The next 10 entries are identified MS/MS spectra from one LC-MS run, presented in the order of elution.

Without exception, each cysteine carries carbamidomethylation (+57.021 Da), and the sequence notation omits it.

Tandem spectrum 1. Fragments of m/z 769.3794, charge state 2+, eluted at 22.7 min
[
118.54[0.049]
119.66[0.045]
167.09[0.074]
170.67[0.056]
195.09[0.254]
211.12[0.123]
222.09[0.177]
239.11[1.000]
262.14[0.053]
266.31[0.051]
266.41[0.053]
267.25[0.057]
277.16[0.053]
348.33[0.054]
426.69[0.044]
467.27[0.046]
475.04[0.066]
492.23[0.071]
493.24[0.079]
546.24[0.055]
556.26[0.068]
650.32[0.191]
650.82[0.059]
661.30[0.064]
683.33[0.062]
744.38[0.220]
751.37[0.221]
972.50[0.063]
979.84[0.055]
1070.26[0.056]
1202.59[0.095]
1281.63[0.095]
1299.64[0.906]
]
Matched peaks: 239.11: b2; 1299.64: y12; 744.38: y7; 650.32: y12 2+; 211.12: a2; 1202.59: y11; 1281.63: y12-H2O; 556.26: PTEVE internal; 972.50: y9
Ranking:
1. THPTEVEPVEGSQK 90%
Elemental formula: C65H104N18O25; Explained intensity: 60%; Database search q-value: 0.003

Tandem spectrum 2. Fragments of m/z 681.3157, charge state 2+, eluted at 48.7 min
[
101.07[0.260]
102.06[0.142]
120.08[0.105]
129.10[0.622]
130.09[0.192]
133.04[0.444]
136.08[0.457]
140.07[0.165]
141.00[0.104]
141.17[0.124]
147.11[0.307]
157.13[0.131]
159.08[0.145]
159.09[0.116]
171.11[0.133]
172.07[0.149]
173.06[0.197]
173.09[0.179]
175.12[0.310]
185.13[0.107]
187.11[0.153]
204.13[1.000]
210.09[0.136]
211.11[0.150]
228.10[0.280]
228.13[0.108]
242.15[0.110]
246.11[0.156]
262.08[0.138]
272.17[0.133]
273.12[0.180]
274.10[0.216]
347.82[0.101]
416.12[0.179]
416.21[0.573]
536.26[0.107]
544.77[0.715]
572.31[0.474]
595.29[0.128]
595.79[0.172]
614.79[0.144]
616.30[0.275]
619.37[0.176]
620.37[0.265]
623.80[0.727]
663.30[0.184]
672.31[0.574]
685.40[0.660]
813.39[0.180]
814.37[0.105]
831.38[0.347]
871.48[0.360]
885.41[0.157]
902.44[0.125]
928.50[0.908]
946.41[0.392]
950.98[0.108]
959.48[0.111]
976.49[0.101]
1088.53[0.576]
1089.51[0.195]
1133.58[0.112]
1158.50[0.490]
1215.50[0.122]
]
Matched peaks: 204.13: y2; 928.50: y8; 623.80: y11 2+; 544.77: y9 2+; 685.40: y6; 129.10: y1-H2O; 1088.53: y9; 672.31: precursor-H2O 2+; 416.21: y4; 1158.50: b10; 572.31: y5; 133.04: immonium C(cam); 946.41: b8; 871.48: y7; 147.11: y1; 274.10: b3; 173.06: b2; 130.09: y1-NH3; 416.12: b4-H2O; 595.79: y10 2+ isotope; 246.11: a3; 187.11: y2-NH3; 159.08: GT internal; 614.79: y11-H2O 2+; 262.08: TC internal; 595.29: y10 2+; 159.09: immonium W; 536.26: y9-NH3 2+
Ranking:
1. DGTCGWLRPDGK 99%
Elemental formula: C57H88N18O19S; Explained intensity: 64%; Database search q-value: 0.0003

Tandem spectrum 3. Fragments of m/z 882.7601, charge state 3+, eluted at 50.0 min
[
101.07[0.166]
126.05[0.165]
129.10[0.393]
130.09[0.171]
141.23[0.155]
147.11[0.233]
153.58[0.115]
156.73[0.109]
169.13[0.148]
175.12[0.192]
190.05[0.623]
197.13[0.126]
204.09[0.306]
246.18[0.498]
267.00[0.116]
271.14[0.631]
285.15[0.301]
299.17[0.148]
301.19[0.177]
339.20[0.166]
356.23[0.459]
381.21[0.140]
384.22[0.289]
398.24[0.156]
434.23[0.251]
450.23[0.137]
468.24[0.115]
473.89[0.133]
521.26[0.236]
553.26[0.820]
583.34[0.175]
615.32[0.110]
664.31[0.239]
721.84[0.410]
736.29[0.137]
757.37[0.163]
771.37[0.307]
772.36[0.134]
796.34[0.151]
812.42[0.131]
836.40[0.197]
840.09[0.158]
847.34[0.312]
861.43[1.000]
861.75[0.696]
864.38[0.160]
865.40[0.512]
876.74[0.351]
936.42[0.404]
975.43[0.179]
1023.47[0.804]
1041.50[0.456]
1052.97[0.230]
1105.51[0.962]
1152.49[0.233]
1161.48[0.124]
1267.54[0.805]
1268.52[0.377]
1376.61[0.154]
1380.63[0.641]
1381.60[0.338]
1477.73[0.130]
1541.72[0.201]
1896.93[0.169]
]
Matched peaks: 861.43: y8; 1105.51: y10; 553.26: y10 2+; 190.05: b1; 246.18: y2; 721.84: b13 2+; 129.10: y1-H2O; 876.74: precursor-H2O 3+; 847.34: b7; 771.37: b14 2+; 664.31: b12 2+; 147.11: y1; 1541.72: b14; 836.40: y16 2+; 975.43: b8; 130.09: y1-NH3; 1376.61: y13; 1477.73: b14-CH4SO; 468.24: PVVGD internal
Ranking:
1. [Acetyl]-M[Oxidation]EDDKVAKPVVGDVPM[Oxidation]EEGGKDVK 90%
Elemental formula: C111H184N28O42S2; Explained intensity: 38%; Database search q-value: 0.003
Probable second peptide in the scan: VNGLLDESASNTEGTTR (2+, m/z 882.43): 175.12: y1; 271.14: b3; 384.22: b4; 434.23: y4; 865.40: y8; 936.42: y9

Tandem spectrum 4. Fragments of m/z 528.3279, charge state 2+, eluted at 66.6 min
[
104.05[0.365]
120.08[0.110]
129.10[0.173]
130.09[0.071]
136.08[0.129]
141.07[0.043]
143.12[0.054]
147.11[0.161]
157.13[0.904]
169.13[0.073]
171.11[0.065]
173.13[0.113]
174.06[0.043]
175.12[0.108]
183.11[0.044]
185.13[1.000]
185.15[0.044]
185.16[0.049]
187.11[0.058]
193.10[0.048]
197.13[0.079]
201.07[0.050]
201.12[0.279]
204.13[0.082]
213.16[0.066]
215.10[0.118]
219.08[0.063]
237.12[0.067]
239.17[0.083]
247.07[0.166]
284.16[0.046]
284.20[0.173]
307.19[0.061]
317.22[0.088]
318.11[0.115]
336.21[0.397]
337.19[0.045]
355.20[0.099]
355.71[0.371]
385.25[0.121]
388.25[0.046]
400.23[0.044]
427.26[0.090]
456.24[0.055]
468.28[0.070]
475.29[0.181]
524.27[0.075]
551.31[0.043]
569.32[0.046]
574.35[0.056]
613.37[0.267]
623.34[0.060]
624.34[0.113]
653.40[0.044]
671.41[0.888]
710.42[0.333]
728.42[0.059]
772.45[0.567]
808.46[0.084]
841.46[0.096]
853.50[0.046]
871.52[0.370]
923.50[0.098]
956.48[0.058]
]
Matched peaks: 185.13: b2; 157.13: a2; 671.41: y7; 772.45: y8; 336.21: y7 2+; 871.52: y9; 201.12: VT internal; 475.29: y5; 129.10: y1-H2O; 284.20: b3; 147.11: y1; 385.25: b4; 173.13: VT-CO internal; 355.20: PVSA internal; 427.26: y9-H2O 2+; 317.22: y3; 204.13: y2; 197.13: PV internal; 169.13: PV-CO internal; 130.09: y1-NH3; 468.28: PVSAL internal; 213.16: LV internal; 171.11: LG internal; 187.11: y2-NH3; 574.35: y6; 143.12: LG-CO internal; 185.16: LV-CO internal; 388.25: y4; 284.16: PVS internal; 183.11: VT-H2O internal; 653.40: y7-H2O
Ranking:
1. ALVTPVSALGK 99%
Elemental formula: C48H86N12O14; Explained intensity: 65%; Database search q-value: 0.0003

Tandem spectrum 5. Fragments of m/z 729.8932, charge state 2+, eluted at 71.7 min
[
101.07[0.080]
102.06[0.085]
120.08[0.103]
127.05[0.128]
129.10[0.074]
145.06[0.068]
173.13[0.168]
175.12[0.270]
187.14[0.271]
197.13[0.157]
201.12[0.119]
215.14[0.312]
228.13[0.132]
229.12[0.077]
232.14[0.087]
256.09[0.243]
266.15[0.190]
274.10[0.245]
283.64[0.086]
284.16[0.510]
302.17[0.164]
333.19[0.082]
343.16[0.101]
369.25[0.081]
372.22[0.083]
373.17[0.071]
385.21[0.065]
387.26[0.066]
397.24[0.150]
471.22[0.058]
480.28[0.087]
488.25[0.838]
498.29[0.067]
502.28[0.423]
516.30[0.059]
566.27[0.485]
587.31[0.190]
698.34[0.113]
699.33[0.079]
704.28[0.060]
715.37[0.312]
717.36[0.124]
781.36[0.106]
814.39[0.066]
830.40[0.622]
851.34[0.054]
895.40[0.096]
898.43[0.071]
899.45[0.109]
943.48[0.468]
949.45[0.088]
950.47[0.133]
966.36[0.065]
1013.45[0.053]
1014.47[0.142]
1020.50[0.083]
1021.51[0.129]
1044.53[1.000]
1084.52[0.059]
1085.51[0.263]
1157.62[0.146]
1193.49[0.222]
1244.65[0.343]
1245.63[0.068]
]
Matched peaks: 1044.53: y9; 488.25: y4; 830.40: y7; 284.16: b3-H2O; 943.48: y8; 1244.65: y11; 215.14: b2; 715.37: y6; 187.14: a2; 175.12: y1; 587.31: y5; 173.13: SI-CO internal; 302.17: b3; 197.13: b2-H2O; 397.24: b4-H2O; 1157.62: y10; 228.13: QV internal; 201.12: SI internal; 698.34: y6-NH3; 343.16: DQV internal; 101.07: immonium Q; 229.12: LD internal; 498.29: b5-H2O; 516.30: b5; 471.22: y4-NH3
Ranking:
1. LTSITLDQVPTDR 99%
Elemental formula: C62H107N17O23; Explained intensity: 58%; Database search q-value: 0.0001

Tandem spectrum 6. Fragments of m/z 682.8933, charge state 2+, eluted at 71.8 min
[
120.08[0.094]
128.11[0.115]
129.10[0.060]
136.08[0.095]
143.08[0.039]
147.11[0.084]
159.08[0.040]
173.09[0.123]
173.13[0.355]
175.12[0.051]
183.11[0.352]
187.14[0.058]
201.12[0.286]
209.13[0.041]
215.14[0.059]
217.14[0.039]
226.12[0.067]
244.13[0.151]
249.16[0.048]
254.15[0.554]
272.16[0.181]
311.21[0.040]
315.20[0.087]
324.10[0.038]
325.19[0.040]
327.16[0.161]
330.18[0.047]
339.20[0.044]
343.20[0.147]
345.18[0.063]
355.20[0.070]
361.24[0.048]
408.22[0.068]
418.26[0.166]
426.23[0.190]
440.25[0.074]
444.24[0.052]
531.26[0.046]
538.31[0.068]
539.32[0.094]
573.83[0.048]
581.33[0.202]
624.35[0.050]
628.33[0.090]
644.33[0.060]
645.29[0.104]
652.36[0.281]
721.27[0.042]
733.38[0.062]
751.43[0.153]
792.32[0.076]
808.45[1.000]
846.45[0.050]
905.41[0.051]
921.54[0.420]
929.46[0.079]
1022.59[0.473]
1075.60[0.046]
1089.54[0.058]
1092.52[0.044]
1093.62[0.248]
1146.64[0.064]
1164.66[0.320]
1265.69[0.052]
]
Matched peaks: 808.45: y8; 254.15: b3-H2O; 1022.59: y10; 921.54: y9; 173.13: a2; 183.11: b2-H2O; 1164.66: y12; 201.12: b2; 652.36: y6; 1093.62: y11; 581.33: y5; 426.23: b5-H2O; 272.16: b3; 418.26: y4; 751.43: y7; 244.13: TAA internal; 343.20: b4; 173.09: TA internal; 136.08: immonium Y; 539.32: b6-H2O; 315.20: a4; 147.11: y1; 538.31: y11-H2O 2+; 226.12: TAA-H2O internal; 345.18: TAAT internal; 129.10: y1-H2O; 215.14: TI internal; 187.14: TI-CO internal; 444.24: b5; 624.35: y13-H2O 2+; 573.83: y12-H2O 2+; 361.24: y3; 325.19: b4-H2O; 159.08: GT internal; 143.08: AA internal
Ranking:
1. VTAATIGVAYGTIK 99%
Elemental formula: C62H105N15O19; Explained intensity: 78%; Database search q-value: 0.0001

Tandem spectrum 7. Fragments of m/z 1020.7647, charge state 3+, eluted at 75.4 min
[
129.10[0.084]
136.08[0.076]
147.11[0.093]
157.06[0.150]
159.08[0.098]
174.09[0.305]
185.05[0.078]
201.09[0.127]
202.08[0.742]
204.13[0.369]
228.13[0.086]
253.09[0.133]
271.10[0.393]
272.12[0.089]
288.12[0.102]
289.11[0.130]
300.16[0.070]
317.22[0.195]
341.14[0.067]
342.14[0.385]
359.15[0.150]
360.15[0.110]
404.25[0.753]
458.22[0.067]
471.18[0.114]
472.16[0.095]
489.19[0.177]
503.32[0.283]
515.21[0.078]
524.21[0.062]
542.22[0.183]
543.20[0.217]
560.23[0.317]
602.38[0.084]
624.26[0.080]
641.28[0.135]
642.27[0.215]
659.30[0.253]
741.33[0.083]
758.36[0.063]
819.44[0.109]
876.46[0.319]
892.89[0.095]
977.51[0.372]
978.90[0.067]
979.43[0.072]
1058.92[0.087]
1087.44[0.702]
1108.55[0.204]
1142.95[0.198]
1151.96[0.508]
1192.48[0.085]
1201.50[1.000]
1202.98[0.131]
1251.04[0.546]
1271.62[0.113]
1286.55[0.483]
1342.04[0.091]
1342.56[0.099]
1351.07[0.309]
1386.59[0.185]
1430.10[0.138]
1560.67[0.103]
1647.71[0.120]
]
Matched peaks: 1201.50: y22 2+; 404.25: y4; 202.08: b2; 1087.44: y20 2+; 1251.04: y23 2+; 1151.96: y21 2+; 1286.55: y24 2+; 271.10: b3-H2O; 342.14: b4-H2O; 977.51: y10; 204.13: y2; 876.46: y9; 560.23: b6; 1351.07: y25 2+; 174.09: a2; 503.32: y5; 659.30: b7; 543.20: b6-NH3; 642.27: b7-NH3; 1108.55: y11; 1142.95: y21-H2O 2+; 317.22: y3; 1386.59: y26 2+; 542.22: b6-H2O; 489.19: b5; 359.15: SAEA internal; 1430.10: y27 2+; 641.28: b7-H2O; 253.09: DH internal; 289.11: b3; 201.09: AE internal; 1647.71: y15; 471.18: b5-H2O; 1271.62: y12; 360.15: b4; 819.44: y8; 1560.67: y14; 288.12: SAE internal; 1342.56: y25-NH3 2+; 159.08: SA internal; 472.16: b5-NH3; 892.89: y16 2+; 147.11: y1; 272.12: AEA internal; 1058.92: y19 2+; 1192.48: y22-H2O 2+; 602.38: y6; 129.10: y1-H2O; 741.33: b8-NH3; 185.05: b2-NH3; 136.08: immonium Y; 300.16: EAV internal; 978.90: y18 2+; 758.36: b8
Ranking:
1. NSSAEAVVEGCGDHSCEYMTGGCVVSLGK 99%
Elemental formula: C122H194N36O48S4; Explained intensity: 93%; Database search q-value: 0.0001

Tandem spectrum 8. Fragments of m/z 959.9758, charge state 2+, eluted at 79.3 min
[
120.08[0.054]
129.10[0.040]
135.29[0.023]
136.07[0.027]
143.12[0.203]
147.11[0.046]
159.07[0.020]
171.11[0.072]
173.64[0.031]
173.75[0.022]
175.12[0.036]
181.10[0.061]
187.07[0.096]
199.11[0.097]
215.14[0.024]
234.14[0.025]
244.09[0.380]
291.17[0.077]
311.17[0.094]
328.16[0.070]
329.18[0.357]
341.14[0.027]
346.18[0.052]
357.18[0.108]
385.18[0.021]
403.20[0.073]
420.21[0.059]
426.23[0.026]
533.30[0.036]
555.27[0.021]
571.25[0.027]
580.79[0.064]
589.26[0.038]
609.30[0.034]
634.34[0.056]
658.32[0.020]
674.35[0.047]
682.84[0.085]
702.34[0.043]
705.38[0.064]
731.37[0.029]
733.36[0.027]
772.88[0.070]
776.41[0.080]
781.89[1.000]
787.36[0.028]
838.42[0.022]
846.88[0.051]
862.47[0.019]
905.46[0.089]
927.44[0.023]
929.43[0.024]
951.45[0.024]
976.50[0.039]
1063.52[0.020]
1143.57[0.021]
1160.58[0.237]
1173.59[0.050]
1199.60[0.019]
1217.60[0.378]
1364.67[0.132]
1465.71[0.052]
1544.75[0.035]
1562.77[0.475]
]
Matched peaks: 781.89: y16 2+; 1562.77: y16; 244.09: b3; 1217.60: y13; 329.18: a4; 1160.58: y12; 143.12: GI-CO internal; 1364.67: y14; 357.18: b4; 199.11: PT internal; 187.07: b2; 905.46: y9; 682.84: y14 2+; 776.41: y8; 291.17: y3; 403.20: PTFG internal; 171.11: GI internal; 772.88: y16-H2O 2+; 328.16: PTF-H2O internal; 705.38: y7; 580.79: y12 2+; 181.10: PT-H2O internal; 420.21: y4; 634.34: y6; 120.08: immonium F; 1465.71: y15; 346.18: PTF internal; 674.35: a7; 147.11: y1; 702.34: b7; 129.10: y1-H2O; 976.50: y10; 533.30: y5; 1544.75: y16-H2O; 609.30: y13 2+; 733.36: y15 2+; 234.14: y2; 215.14: TL internal; 951.45: precursor-NH3 2+; 838.42: y17 2+; 555.27: b6; 159.07: a2; 1063.52: y11; 1199.60: y13-H2O
Ranking:
1. GEGIPTFGPSAEAATLEGSK 99%
Elemental formula: C83H131N21O31; Explained intensity: 89%; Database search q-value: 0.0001

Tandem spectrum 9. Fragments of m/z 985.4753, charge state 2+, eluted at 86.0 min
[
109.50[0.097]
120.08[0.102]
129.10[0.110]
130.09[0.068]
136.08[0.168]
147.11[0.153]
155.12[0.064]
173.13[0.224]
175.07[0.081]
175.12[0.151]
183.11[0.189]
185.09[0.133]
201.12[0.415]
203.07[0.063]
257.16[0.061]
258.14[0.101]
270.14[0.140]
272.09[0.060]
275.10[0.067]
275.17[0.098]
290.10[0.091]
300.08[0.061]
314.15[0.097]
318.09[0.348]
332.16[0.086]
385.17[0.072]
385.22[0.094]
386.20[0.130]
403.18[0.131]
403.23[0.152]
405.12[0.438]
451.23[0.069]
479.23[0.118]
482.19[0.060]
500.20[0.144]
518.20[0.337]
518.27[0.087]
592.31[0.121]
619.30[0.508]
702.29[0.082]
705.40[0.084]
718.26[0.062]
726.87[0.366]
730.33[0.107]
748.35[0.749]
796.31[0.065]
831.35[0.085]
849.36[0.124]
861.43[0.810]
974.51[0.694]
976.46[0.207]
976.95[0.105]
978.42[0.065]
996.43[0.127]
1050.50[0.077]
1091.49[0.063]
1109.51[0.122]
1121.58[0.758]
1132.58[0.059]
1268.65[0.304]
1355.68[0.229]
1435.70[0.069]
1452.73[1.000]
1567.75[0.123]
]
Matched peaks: 1452.73: y12; 861.43: y7; 1121.58: y9; 748.35: y6; 974.51: y8; 619.30: y5; 405.12: SSDD internal; 201.12: b2; 726.87: y12 2+; 318.09: SDD internal; 1268.65: y10; 1355.68: y11; 173.13: a2; 976.46: precursor-H2O 2+; 183.11: b2-H2O; 147.11: y1; 403.23: y3; 500.20: b5-H2O; 270.14: b3-H2O; 185.09: PS internal; 403.18: b4; 386.20: y3-NH3; 996.43: b9; 849.36: b8; 1567.75: y13; 1109.51: b10; 592.31: PSFFL internal; 479.23: PSFF internal; 129.10: y1-H2O; 730.33: y6-H2O; 976.95: precursor-NH3 2+; 120.08: immonium F; 258.14: y2-NH3; 275.17: y2; 314.15: PSF-H2O internal; 385.22: y3-H2O; 290.10: SSD internal; 332.16: PSF internal; 831.35: b8-H2O; 705.40: PSFFLL internal; 702.29: b7; 175.07: SS internal; 385.17: b4-H2O; 1435.70: y12-NH3; 130.09: y1-NH3; 978.42: b9-H2O; 203.07: SD internal; 300.08: SDD-H2O internal; 257.16: y2-H2O; 272.09: SSD-H2O internal
Ranking:
1. LSSDDPSFFLLETDQQK 99%
Elemental formula: C87H132N20O32; Explained intensity: 88%; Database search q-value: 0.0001

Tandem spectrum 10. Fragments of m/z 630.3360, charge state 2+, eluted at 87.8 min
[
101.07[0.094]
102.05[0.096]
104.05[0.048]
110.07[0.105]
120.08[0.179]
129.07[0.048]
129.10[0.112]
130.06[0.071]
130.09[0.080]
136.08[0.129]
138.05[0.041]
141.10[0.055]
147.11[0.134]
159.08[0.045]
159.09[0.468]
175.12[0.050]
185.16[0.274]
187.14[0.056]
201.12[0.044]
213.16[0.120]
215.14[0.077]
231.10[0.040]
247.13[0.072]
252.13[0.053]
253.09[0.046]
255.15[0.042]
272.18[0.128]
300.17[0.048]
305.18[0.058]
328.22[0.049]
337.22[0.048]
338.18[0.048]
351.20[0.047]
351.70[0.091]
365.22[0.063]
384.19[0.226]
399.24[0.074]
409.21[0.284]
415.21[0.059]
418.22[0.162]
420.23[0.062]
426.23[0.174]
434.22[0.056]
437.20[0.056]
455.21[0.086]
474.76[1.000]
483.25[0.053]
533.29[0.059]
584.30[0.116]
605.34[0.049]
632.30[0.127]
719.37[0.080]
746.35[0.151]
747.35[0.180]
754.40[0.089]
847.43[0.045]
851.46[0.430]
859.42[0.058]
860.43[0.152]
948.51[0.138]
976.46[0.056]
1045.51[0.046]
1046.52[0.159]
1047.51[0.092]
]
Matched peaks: 474.76: y9 2+; 851.46: y8; 409.21: b4; 384.19: y3; 426.23: y8 2+; 948.51: y9; 584.30: y5; 110.07: immonium H; 101.07: immonium Q; 754.40: y7; 247.13: y2; 365.22: LPPG internal; 252.13: PPG internal; 483.25: y4; 605.34: PGLTVH internal; 338.18: TVH internal
Ranking:
1. [Gln->pyro-Glu]-QSLPPGLTVHDL 99%
Elemental formula: C57H90N14O18; Explained intensity: 40%; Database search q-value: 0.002

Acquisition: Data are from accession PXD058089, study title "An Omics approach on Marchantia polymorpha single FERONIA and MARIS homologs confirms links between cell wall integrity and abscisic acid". Sample organism: Marchantia polymorpha. Conditions of this sample: run type: fraction series; material: thallus with rhizoids; pooled conditions: Tak-1, Tak-2, Mpfer-1, Mpmri-1; extract: strong cation exchange fractionation; fraction: SCX fraction 5. The proteins were cleaved with trypsin. The mass spectrometer used was Q Exactive Plus, with HCD as the fragmentation method.